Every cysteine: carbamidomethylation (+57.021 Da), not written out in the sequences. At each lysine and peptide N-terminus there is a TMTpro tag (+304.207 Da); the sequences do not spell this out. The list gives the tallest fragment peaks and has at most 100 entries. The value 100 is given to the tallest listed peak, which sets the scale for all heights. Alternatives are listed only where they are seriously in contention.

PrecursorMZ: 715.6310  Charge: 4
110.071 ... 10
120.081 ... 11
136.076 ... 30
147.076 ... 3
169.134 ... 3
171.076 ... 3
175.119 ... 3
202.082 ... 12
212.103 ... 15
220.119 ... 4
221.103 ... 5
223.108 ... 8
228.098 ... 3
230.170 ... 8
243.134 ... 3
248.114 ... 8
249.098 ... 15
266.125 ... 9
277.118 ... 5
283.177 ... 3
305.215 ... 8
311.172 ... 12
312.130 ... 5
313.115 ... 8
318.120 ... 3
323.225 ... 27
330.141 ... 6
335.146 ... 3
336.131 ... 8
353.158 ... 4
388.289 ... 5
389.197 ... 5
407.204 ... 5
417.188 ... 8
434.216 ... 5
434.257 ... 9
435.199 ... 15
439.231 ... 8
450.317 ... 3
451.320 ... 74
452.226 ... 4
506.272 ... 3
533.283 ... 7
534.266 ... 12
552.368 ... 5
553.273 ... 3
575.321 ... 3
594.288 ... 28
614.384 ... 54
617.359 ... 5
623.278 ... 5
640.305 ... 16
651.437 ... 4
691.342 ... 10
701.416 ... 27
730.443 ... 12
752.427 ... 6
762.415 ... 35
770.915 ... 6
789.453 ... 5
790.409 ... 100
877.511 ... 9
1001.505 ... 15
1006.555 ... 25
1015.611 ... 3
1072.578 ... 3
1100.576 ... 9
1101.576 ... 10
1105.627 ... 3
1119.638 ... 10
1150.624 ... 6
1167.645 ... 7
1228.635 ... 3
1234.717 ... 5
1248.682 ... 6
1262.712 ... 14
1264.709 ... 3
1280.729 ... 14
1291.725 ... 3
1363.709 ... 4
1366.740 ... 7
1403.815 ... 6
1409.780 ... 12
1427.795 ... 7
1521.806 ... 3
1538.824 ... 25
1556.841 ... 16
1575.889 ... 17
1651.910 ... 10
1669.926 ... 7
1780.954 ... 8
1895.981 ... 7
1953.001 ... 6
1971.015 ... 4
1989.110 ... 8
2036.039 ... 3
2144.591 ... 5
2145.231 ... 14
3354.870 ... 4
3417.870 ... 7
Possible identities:
1. QHSVVPSQIFELEDGTSSYK (prob. 0.90)
PTMs: only the fixed ones; Elemental formula: C115[13C]14H201N27[15N]4O41; Calculated monoisotopic mass: 2858.4947 Da; Precursor error: +0.1 ppm; Bonds covered: 9 of 19; Measured neutral mass: 2858.495 Da; Stretches of unproven order: Q1-Q8, E13-G15, T16-S17
Identified fragments:
  451.320 y1
  614.384 y2
  701.416 y3
  1167.645 b8
  1280.729 b9
  1427.795 b10
  1556.841 b11
  1669.926 b12
  1971.015 b15
  1150.624 b8-NH3
  575.321 b8-H2O^2+
  1262.712 b9-H2O
  1409.780 b10-H2O
  1538.824 b11-H2O
  1651.910 b12-H2O
  1780.954 b13-H2O
  1895.981 b14-H2O
  1953.001 b15-H2O
  243.134 internal EL
  277.118 internal FE
  110.071 Imm-H
  120.081 Imm-F
  136.076 Imm-Y
  305.215 cleaved tag

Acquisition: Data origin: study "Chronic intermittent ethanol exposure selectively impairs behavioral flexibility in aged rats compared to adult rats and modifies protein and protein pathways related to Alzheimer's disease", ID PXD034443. The sample was taken from Rattus norvegicus. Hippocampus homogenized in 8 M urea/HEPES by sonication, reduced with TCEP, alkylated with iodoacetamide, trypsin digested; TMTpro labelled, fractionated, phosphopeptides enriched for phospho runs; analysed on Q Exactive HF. enzyme=trypsin. Acquisition was done on Q Exactive HF.